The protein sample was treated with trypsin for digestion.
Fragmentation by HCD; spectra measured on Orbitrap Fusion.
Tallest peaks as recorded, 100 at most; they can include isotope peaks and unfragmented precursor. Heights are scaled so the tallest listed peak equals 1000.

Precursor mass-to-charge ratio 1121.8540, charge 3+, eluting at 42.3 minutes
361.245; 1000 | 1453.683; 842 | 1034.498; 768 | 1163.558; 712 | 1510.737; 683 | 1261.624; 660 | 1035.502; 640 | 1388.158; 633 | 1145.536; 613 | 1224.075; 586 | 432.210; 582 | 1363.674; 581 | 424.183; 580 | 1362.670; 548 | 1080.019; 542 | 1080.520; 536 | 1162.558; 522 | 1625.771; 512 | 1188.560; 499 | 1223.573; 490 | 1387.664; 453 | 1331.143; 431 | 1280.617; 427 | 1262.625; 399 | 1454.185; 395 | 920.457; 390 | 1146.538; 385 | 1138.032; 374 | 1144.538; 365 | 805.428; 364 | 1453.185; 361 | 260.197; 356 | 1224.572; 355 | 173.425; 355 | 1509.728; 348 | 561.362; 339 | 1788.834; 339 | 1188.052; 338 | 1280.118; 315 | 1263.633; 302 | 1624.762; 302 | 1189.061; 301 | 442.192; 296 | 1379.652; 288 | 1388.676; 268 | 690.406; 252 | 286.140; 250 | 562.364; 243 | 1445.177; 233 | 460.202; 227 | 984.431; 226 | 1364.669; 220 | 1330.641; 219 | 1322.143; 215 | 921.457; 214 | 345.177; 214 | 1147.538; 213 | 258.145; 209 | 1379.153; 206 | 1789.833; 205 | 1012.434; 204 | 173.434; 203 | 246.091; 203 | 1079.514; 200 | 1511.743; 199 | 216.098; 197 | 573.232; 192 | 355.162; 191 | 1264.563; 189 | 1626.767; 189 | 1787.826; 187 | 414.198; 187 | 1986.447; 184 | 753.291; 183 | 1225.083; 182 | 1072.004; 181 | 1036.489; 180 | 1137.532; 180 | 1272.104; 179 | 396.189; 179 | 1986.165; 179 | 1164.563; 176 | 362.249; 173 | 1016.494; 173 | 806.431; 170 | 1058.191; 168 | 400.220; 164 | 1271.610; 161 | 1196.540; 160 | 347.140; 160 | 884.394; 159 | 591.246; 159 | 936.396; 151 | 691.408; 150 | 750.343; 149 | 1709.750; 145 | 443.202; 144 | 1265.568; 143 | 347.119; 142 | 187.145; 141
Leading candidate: SSNGIMNTLATDGAN[Deamidated]KYDFTVQNDDETVTLK (more likely than not); else SSN[Deamidated]GIMNTLATDGANKYDFTVQNDDETVTLK (less likely)
The site of the modification is ambiguous.
Source protein: FAS1 domain-containing protein (BVRB_9g206520, A0A0J8BLI2) | Location: 266-296 | Species: Beta vulgaris
Annotated peaks, assuming the first: 361.25: y3; 1453.68: y26++ 13C; 1034.50: y9; 1163.56: y10 13C; 1261.62: y11; 1035.50: y9 13C; 1388.16: y25++ 13C; 1145.54: y10-NH3; 1224.08: y22++ 13C; 1363.67: y12 13C; 1362.67: y12; 1080.02: y19++; 1080.52: y19++ 13C; 1162.56: y10; 1625.77: y14 13C; 1188.56: y21++ 13C; 1223.57: y22++; 1387.66: y25++; 1331.14: y24++ 13C; 1280.62: y23++ 13C; 1262.63: y11 13C; 1454.19: y26++ 13C2; 920.46: y8; 1146.54: y10-NH3 13C; 1138.03: y20++ 13C; 1144.54: y10-H2O; 805.43: y7; 1453.19: y26++; 260.20: y2; 1224.57: y22++ 13C2; 1509.73: y13; 561.36: y5; 1788.83: y15 13C; 1188.05: y21++; 1280.12: y23++; 1263.63: y11 13C2; 1624.76: y14; 1189.06: y21++ 13C2; 442.19: b5-NH3; 1379.65: y25-NH3++ 13C; 690.41: y6; 562.36: y5 13C; 1364.67: y12 13C2; 1330.64: y24++; 1322.14: y24-NH3++; 921.46: y8 13C; 1147.54: y10-NH3 13C2; 1379.15: y25-NH3++; 1789.83: y15 13C2; 246.09: int. MN; 216.10: int. NT; 573.23: b6-NH3; 1626.77: y14 13C2; 1787.83: y15; 1225.08: y22++ 13C3; 1137.53: y20++; 1272.10: y23-NH3++ 13C; 1164.56: y10 13C2; 362.25: y3 13C; 1016.49: y9-H2O; 806.43: y7 13C; 400.22: int. NTLA; 1271.61: y23-NH3++; 347.14: int. MNT; 691.41: y6 13C